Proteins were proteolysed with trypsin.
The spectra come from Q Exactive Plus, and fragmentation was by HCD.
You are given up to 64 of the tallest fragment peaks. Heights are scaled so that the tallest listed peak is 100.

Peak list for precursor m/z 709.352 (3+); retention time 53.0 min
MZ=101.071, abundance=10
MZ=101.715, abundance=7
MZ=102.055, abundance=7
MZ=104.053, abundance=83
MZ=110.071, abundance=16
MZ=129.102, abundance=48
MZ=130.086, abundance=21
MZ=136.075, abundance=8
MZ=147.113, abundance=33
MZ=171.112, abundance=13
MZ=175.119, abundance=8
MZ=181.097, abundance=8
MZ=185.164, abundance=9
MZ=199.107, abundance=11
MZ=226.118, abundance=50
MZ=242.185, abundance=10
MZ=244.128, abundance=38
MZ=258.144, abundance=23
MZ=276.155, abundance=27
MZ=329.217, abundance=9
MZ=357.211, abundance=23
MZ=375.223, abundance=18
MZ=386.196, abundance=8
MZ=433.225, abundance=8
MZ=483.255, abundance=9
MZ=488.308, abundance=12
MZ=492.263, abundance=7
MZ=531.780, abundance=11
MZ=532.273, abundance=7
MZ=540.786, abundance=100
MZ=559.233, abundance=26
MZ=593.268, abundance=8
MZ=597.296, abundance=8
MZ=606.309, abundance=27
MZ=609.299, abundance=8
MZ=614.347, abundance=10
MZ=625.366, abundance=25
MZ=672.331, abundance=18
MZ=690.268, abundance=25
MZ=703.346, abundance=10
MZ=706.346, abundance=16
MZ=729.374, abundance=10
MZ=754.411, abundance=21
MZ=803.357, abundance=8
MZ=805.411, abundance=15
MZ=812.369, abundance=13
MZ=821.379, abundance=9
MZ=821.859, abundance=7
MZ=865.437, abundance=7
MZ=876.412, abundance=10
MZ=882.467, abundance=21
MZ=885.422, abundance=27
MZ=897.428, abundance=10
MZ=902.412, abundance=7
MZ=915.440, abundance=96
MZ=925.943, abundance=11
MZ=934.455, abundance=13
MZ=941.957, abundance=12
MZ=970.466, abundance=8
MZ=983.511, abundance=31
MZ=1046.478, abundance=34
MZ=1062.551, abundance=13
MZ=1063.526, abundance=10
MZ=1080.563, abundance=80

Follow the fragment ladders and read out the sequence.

A precursor at m/z 709.352 with charge 3+ means a neutral mass of 2125.034 Da.

y series read C-terminus first; origin at water plus a proton (19.018):
y1 147.113: +128.095 = K
y2 276.155: +129.042 = E
y3 375.223: +99.068 = V
y4 488.308: +113.085 = L/I
y5 625.366: +137.058 = H
y6 754.411: +129.045 = E
y7 882.467: +128.056 = Q
y8 983.511: +101.044 = T
y9 1080.563: +97.052 = P
Last y ion to MH+: 1045.48 = a gap of unknown composition

Here is the b series, read from the N-terminus and starting from a proton (1.007):
b? 244.128: +243.121 = perhaps D + K, or G + W, or R + S (order unknown)
b? 357.211: +113.083 = L/I
b? 614.347: +257.136 = perhaps A + W, or E + K, or R + T (order unknown)
b? 729.374: +115.027 = D
b? 915.440: +186.066 = perhaps W, or A + D, or E + G (order unknown)
b? 1046.478: +131.038 = M

Sequence with mass gaps: [243.121 Da]L[257.136 Da]D[186.066 Da]MPTQEHLVEK. L is written for L/I.

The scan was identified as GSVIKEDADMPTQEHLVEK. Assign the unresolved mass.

243.121: GSV, 243.122 by calculation
257.136: KE, 257.138 by calculation
186.066: AD, 186.064 by calculation
The whole peptide comes to 2125.036 Da, against 2125.034 measured.

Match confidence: secure
Matched peaks:
  101.071 imm Q
  102.055 imm E
  104.053 imm M
  110.071 imm H
  129.102 y1-H2O
  130.086 y1-NH3
  147.113 y1
  171.112 int PT-CO
  181.097 int PT-H2O
  199.107 int PT
  226.118 b3-H2O
  242.185 int IK
  244.128 b3
  258.144 y2-H2O
  276.155 y2
  329.217 a4
  357.211 b4
  375.223 y3
  433.225 y7-NH3++
  483.255 y8-H2O++
  488.308 y4
  492.263 y8++
  531.780 y9-H2O++
  532.273 y9-NH3++
  540.786 y9++
  593.268 int PTQEH
  597.296 y10-H2O++
  606.309 y10++
  614.347 b6
  625.366 y5
  703.346 p-H2O+++
  706.346 int PTQEHL
  729.374 b7
  754.411 y6
  812.369 y14-H2O++
  821.379 y14++
  865.437 y7-NH3
  876.412 b16++
  882.467 y7
  885.422 y15++
  897.428 b9-H2O
  915.440 b9
  925.943 b17++
  941.957 y16++
  983.511 y8
  1046.478 b10
  1062.551 y9-H2O
  1063.526 y9-NH3
  1080.563 y9